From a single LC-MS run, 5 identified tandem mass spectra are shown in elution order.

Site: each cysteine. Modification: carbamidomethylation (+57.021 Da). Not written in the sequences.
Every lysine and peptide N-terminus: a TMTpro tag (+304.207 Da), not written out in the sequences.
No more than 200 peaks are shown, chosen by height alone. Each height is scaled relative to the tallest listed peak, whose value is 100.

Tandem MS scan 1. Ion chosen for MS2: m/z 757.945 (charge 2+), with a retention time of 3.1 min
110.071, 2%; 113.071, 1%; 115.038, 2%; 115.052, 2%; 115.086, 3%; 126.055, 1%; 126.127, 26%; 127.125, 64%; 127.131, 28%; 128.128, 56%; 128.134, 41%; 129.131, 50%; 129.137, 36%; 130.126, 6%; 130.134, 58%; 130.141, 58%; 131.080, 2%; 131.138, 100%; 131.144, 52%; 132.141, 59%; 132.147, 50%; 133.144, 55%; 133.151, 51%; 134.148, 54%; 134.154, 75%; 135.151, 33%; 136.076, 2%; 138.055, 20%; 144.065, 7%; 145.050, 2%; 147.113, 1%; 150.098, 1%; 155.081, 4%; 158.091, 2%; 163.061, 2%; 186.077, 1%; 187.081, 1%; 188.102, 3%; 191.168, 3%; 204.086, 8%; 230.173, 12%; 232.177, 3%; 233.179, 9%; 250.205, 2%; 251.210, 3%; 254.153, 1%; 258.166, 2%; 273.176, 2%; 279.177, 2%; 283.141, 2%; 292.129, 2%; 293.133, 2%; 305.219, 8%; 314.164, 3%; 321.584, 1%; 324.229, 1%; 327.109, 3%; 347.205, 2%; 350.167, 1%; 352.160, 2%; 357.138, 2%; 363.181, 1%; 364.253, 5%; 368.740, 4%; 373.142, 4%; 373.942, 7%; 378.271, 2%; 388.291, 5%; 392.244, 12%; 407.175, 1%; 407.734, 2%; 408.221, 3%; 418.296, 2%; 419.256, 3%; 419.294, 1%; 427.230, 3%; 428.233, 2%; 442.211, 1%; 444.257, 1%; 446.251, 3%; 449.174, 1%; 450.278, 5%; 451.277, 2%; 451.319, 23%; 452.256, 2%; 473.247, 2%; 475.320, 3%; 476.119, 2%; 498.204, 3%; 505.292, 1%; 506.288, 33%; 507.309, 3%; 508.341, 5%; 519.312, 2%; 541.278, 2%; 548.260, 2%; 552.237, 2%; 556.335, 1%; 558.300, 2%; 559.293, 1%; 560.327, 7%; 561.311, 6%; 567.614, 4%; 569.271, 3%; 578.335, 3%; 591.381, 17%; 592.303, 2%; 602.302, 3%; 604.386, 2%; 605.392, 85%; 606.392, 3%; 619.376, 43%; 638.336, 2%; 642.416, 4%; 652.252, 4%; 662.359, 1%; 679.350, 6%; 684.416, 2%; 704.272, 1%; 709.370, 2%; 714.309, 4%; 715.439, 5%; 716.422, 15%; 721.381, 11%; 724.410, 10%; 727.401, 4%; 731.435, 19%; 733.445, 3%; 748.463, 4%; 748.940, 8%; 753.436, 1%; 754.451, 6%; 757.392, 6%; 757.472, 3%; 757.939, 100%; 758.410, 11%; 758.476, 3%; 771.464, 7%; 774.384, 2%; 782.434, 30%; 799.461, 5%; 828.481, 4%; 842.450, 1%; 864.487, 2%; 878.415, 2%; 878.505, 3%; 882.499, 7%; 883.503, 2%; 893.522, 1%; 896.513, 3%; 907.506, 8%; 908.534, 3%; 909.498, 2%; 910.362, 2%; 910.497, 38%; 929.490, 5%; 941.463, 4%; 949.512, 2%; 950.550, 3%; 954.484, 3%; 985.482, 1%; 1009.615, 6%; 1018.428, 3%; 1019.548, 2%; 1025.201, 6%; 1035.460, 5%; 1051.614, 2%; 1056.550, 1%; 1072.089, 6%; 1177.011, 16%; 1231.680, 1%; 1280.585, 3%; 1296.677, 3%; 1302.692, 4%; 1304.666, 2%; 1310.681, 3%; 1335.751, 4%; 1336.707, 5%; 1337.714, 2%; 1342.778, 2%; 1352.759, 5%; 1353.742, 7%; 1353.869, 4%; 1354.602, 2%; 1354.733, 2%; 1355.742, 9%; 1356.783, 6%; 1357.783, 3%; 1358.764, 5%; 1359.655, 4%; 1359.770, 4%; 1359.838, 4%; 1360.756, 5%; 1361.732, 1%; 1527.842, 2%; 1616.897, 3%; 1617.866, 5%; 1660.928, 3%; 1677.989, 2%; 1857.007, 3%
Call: SNLYQPGK (almost certain, 99%)
Protein's organism: Homo sapiens
Fragment annotation:
757.939,precursor²⁺
131.138,reporter ion
605.392,y3
134.154,reporter ion
127.125,reporter ion
132.141,reporter ion
130.134,reporter ion
130.141,reporter ion
128.128,reporter ion
133.144,reporter ion
134.148,reporter ion
131.144,reporter ion
133.151,reporter ion
132.147,reporter ion
129.131,reporter ion
619.376,b3
128.134,reporter ion
910.497,b5
129.137,reporter ion
506.288,b2
135.151,reporter ion
782.434,b4
127.131,reporter ion
126.127,reporter ion
451.319,y1
591.381,a3
716.422,y4-NH3
392.244,b1
748.940,precursor-H2O²⁺
882.499,a5
715.439,y4-H2O
508.341,y2
364.253,a1
155.081,internal PG
896.513,y5
606.392,y3 isotope
733.445,y4
292.129,internal YQ
283.141,internal QPG
883.503,a5 isotope
136.076,Imm-Y

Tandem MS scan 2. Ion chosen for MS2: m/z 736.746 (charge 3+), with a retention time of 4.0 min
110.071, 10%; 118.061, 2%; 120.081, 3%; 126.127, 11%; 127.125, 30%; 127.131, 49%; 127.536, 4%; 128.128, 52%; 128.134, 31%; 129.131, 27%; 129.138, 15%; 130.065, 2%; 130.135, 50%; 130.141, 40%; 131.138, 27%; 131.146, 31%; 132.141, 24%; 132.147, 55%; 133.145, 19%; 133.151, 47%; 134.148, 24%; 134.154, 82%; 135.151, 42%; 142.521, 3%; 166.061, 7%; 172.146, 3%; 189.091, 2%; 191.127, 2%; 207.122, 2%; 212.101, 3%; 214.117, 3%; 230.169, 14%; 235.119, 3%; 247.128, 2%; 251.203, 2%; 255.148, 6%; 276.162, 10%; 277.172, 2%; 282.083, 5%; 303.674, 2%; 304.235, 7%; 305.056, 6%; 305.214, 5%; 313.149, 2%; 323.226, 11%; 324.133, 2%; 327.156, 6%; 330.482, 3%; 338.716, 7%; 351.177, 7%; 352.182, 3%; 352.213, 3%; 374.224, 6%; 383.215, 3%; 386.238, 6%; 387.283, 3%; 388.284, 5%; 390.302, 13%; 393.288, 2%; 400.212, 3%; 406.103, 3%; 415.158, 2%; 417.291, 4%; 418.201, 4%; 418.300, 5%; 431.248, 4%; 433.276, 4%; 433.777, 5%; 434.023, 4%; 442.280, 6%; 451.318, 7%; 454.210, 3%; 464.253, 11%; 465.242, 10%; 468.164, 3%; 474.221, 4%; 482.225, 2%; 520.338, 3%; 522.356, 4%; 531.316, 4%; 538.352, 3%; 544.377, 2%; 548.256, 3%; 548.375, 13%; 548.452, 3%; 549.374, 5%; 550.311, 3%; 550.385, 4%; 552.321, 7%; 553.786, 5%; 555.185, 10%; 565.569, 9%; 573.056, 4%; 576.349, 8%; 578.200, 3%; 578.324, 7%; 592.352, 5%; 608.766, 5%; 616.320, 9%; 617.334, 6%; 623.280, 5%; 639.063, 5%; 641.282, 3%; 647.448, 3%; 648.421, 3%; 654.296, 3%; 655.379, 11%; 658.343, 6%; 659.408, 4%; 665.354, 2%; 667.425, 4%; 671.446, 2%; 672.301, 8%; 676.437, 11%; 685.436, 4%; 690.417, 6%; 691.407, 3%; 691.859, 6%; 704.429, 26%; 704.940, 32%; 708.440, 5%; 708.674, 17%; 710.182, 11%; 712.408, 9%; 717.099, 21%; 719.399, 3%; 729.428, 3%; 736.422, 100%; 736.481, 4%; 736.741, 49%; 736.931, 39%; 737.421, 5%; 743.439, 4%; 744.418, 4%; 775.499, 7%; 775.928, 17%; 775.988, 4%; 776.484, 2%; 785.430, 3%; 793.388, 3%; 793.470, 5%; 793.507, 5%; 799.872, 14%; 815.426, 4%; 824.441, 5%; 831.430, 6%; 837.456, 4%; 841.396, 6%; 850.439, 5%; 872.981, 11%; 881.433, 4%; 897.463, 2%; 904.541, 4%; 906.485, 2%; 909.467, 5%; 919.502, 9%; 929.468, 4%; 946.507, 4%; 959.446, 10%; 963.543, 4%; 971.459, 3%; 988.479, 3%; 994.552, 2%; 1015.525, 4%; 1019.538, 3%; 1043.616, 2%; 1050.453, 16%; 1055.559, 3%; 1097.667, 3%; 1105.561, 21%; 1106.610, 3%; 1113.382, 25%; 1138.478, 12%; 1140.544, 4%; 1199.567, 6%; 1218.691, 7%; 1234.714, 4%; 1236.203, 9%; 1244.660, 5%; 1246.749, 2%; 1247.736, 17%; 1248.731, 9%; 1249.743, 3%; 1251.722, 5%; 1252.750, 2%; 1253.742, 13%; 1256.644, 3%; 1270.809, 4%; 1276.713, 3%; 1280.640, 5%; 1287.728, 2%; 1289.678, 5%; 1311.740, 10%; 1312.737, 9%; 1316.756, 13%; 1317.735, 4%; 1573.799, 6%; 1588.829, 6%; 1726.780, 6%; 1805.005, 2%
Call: CLLNNADLAPHHPK (highly likely, 90%)
Protein's organism: Homo sapiens
Fragment annotation:
134.154,reporter ion
132.147,reporter ion
128.128,reporter ion
130.135,reporter ion
736.741,precursor³⁺
127.131,reporter ion
133.151,reporter ion
135.151,reporter ion
130.141,reporter ion
131.146,reporter ion
128.134,reporter ion
127.125,reporter ion
131.138,reporter ion
129.131,reporter ion
132.141,reporter ion
134.148,reporter ion
1105.561,b7
133.145,reporter ion
129.138,reporter ion
548.375,y2
126.127,reporter ion
465.242,b1
110.071,Imm-H
919.502,b5
1218.691,y8
451.318,y1
578.324,b2
549.374,y2 isotope
1289.678,b9
305.214,cleaved tag
685.436,y3
691.407,b3

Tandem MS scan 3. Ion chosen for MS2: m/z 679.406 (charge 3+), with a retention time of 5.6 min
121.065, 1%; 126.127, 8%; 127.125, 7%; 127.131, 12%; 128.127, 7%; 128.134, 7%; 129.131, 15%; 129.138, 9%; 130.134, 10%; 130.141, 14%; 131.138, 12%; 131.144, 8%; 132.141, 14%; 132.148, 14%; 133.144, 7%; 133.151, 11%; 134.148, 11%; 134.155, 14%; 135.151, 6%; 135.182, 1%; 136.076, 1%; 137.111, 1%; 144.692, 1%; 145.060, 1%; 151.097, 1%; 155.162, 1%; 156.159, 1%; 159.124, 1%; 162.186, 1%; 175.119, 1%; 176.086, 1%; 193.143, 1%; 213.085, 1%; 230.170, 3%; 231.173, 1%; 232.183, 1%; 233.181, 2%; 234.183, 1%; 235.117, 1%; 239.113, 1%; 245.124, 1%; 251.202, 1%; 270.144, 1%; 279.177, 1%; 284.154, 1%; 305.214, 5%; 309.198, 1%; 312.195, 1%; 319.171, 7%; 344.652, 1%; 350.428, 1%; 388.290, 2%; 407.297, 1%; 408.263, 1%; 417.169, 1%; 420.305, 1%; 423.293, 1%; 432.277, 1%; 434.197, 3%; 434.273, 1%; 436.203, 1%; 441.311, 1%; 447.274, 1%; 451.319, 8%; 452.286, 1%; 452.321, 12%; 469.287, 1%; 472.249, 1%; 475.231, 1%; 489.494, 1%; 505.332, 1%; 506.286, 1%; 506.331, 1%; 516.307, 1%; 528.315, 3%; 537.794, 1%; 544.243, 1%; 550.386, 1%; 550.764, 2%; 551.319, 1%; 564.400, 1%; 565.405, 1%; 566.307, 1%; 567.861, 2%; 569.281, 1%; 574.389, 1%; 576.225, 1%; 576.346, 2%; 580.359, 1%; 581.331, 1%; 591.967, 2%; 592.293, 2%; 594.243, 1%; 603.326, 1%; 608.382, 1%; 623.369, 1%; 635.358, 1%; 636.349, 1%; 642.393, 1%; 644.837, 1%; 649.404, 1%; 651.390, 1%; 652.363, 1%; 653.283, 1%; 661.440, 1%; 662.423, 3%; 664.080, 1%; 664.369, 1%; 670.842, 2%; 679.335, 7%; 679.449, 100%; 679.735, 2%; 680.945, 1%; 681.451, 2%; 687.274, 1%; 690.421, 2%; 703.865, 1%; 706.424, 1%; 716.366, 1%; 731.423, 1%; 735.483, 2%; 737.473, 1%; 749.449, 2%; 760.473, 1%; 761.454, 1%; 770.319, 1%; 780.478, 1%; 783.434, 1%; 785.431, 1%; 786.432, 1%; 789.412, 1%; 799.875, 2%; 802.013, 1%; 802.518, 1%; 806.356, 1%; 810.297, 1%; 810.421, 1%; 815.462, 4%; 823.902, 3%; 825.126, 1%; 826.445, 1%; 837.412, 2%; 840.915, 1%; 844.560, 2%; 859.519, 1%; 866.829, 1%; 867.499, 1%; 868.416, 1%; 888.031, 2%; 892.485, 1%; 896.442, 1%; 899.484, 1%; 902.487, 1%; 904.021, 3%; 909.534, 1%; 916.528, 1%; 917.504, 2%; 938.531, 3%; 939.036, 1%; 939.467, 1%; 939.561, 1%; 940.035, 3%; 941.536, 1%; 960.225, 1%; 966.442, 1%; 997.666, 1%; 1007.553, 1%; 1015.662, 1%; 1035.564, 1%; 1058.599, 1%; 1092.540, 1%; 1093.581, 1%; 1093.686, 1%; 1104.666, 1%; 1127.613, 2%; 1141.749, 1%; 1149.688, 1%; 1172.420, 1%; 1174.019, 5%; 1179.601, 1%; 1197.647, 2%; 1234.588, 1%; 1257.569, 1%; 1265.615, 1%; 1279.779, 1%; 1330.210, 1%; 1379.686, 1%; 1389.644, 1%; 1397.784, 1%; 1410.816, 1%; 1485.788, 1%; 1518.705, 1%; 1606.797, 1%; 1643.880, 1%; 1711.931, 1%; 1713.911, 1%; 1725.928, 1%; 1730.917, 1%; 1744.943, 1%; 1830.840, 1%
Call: ATKPQILLEDGSR (highly likely, 90%)
Protein's organism: Homo sapiens
Fragment annotation:
129.131,reporter ion
130.141,reporter ion
132.141,reporter ion
132.148,reporter ion
134.155,reporter ion
131.138,reporter ion
127.131,reporter ion
134.148,reporter ion
133.151,reporter ion
130.134,reporter ion
129.138,reporter ion
131.144,reporter ion
126.127,reporter ion
133.144,reporter ion
319.171,y3
128.134,reporter ion
127.125,reporter ion
128.127,reporter ion
135.151,reporter ion
305.214,cleaved tag
434.197,y4
1127.613,y10
567.861,b5²⁺
888.031,b11²⁺
859.519,b10²⁺
737.473,b8²⁺
802.013,b9²⁺
902.487,y8
417.169,y4-NH3
789.412,y7
175.119,y1
245.124,y2-NH3
802.518,b9²⁺ isotope

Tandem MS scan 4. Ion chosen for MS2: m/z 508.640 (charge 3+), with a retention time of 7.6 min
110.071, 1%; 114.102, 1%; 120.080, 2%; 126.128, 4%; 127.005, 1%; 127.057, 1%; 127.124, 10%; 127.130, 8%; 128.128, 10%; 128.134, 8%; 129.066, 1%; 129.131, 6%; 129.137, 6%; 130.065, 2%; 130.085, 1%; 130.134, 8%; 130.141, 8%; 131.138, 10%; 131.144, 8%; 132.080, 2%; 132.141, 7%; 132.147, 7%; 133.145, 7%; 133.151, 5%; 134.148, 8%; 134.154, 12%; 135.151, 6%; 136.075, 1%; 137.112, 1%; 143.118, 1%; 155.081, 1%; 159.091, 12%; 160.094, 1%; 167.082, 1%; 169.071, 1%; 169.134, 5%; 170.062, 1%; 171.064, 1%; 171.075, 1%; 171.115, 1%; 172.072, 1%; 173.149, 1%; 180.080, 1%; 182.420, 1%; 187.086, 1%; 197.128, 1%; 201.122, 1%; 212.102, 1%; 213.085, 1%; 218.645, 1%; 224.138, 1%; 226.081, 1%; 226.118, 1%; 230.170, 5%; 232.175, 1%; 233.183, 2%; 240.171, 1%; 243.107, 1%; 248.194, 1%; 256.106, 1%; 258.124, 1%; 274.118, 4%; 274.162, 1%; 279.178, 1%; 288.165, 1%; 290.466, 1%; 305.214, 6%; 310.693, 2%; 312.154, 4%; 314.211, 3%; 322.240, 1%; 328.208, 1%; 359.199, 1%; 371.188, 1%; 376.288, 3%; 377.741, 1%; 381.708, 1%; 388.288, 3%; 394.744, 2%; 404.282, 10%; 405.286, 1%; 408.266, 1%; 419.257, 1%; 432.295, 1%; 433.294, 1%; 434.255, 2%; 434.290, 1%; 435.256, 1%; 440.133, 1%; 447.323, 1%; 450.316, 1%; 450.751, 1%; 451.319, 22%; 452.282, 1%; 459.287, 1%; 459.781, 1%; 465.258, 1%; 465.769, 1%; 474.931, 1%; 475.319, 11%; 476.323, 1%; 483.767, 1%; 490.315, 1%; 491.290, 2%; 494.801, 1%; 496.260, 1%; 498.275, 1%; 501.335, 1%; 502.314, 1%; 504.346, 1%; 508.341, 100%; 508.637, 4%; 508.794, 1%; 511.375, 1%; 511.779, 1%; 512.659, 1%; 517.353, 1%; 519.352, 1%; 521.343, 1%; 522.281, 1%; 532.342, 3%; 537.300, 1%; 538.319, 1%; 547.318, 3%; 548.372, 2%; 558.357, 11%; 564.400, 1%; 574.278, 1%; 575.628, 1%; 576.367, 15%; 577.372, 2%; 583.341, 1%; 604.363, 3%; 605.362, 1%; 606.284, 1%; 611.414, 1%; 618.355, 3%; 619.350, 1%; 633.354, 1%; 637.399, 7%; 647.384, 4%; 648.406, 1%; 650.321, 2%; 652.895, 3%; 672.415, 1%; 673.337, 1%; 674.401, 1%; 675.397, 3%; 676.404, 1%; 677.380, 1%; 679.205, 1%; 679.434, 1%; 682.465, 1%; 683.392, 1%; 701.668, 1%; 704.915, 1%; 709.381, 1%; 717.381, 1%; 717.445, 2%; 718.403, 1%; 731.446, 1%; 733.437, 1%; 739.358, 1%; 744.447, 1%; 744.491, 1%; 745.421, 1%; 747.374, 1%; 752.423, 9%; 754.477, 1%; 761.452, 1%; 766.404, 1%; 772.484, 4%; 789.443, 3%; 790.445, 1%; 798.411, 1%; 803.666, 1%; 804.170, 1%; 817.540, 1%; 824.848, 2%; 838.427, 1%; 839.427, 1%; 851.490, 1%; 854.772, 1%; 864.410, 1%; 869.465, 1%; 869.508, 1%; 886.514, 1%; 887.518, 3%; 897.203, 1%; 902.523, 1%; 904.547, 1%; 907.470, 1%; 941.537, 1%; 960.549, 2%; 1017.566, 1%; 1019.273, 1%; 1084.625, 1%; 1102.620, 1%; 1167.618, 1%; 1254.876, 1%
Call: VATPVDWK (almost certain, 99%)
Protein's organism: Homo sapiens
Fragment annotation:
451.319,y1
576.367,b3
134.154,reporter ion
159.091,Imm-W
558.357,b3-H2O
475.319,b2
127.124,reporter ion
128.128,reporter ion
131.138,reporter ion
404.282,b1
752.423,y3
130.134,reporter ion
131.144,reporter ion
128.134,reporter ion
127.130,reporter ion
134.148,reporter ion
130.141,reporter ion
132.147,reporter ion
133.145,reporter ion
637.399,y2
132.141,reporter ion
135.151,reporter ion
129.131,reporter ion
305.214,cleaved tag
129.137,reporter ion
133.151,reporter ion
169.134,internal PV-CO
312.154,internal PVD
772.484,b5
508.637,precursor³⁺
126.128,reporter ion
887.518,b6
376.288,a1
548.372,a3
577.372,b3 isotope
310.693,y2-NH3²⁺
197.128,internal PV
447.323,a2
851.490,y4
405.286,b1 isotope
869.508,b6-H2O
476.323,b2 isotope
744.491,a5
465.769,y5-H2O²⁺
754.477,b5-H2O
160.094,Imm-W isotope
1102.620,y7-H2O
434.290,y1-NH3

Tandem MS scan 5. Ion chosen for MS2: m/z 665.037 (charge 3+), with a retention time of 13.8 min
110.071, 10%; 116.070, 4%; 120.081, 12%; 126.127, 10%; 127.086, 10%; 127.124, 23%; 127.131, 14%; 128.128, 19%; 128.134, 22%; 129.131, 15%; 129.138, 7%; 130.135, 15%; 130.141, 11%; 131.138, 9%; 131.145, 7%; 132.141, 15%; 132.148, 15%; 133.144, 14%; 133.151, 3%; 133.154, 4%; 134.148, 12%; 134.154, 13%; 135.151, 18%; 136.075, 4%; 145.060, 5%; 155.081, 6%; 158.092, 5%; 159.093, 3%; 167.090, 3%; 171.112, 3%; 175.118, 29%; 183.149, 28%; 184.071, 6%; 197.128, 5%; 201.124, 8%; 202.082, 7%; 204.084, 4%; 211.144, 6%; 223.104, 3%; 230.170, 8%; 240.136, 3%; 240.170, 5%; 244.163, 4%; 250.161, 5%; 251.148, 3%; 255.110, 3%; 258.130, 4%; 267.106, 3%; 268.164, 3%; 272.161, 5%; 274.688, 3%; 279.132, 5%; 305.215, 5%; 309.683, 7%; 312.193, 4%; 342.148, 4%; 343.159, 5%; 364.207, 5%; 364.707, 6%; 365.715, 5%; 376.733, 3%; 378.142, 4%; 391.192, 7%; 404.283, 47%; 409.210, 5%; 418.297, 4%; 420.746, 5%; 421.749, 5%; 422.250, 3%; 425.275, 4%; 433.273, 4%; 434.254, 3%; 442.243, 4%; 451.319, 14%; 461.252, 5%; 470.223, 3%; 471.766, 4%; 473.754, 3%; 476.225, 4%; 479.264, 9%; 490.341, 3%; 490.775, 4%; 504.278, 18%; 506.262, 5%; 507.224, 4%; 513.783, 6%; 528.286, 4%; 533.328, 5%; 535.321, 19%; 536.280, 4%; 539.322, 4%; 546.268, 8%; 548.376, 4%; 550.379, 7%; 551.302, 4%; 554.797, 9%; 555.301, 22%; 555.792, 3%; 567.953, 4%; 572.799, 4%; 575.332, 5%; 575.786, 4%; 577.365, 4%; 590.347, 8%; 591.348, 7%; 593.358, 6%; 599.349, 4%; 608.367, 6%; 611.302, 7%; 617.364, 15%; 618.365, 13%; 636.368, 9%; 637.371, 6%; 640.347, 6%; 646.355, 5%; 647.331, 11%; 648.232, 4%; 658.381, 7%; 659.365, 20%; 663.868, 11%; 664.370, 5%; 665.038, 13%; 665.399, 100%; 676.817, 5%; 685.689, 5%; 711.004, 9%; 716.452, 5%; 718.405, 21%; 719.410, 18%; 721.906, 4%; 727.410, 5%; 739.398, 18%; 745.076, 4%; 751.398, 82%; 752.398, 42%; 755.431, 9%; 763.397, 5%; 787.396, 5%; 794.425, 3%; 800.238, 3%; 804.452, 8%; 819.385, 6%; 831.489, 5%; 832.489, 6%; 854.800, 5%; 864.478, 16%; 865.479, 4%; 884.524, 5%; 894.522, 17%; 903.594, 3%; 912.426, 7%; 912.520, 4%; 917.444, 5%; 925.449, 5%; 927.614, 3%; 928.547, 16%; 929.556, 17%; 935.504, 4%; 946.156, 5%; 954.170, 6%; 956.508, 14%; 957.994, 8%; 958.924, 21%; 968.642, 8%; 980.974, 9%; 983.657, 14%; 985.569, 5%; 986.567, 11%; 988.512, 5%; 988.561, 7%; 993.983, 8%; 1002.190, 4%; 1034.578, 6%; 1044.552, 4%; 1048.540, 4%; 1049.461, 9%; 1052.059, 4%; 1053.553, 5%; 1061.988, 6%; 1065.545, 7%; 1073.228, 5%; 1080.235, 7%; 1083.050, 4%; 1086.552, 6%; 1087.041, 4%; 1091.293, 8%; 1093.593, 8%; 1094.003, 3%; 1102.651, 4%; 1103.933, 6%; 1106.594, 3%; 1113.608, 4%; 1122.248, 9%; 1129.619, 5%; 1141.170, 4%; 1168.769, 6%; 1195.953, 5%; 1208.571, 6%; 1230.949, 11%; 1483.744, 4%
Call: VMTDLGSGPITLLTDR (almost certain, 99%)
Protein's organism: Homo sapiens
Fragment annotation:
751.398,b4
404.283,b1
752.398,b4 isotope
175.118,y1
127.124,reporter ion
128.134,reporter ion
718.405,y6
659.365,precursor-NH3³⁺
128.128,reporter ion
535.321,b2
504.278,y4
719.410,y6 isotope
135.151,reporter ion
929.556,y8 isotope
864.478,b5
928.547,y8
130.135,reporter ion
132.141,reporter ion
129.131,reporter ion
132.148,reporter ion
617.364,y5
127.131,reporter ion
133.144,reporter ion
665.038,precursor³⁺
134.154,reporter ion
134.148,reporter ion
130.141,reporter ion
126.127,reporter ion
636.368,b3
131.138,reporter ion
391.192,y3
129.138,reporter ion
202.082,internal GSG
1065.545,b8
131.145,reporter ion
608.367,a3
637.371,b3 isotope
184.071,internal GSG-H2O
305.215,cleaved tag
158.092,y1-NH3
1129.619,y11
985.569,y9
831.489,y7
312.193,internal PIT
528.286,y10-NH3²⁺
425.275,internal PITL
865.479,b5 isotope
133.154,reporter ion
599.349,y5-H2O
268.164,internal GPI
133.151,reporter ion

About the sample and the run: This one is from Homo sapiens. Urea lysis, LysC/trypsin digestion, HLB desalting, TMT labelling with a pooled internal standard per batch, high-pH reversed-phase offline fractionation, nano C18 180-min gradient, data-dependent HCD MS/MS on Orbitrap Astral. Conditions of this sample: run type: fraction series; material: spinal cord tissue; extract: high-pH reversed-phase peptide fraction; fraction: 05. The sample was digested using trypsin. Acquisition: HCD on Orbitrap Astral.